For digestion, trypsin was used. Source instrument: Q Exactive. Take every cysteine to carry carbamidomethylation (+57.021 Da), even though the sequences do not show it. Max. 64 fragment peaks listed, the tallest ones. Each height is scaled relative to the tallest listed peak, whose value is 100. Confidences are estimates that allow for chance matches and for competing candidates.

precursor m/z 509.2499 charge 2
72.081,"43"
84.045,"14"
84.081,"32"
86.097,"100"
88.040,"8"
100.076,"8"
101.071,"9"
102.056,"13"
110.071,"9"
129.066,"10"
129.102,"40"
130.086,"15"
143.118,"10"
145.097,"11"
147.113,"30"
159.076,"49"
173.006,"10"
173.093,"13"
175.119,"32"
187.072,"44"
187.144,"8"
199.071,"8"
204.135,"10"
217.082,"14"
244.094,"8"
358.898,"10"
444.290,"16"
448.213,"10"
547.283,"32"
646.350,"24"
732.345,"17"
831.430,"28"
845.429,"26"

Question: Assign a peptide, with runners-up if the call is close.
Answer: DAGGAVVDSAR
Chance of being right: 99%
Runners-up: none

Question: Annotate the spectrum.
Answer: 159.076 (a2); 187.072 (b2); 72.081 (imm V); 175.119 (y1); 547.283 (y5); 831.430 (y9); 646.350 (y6); 448.213 (y4); 244.094 (b3); 88.040 (a1)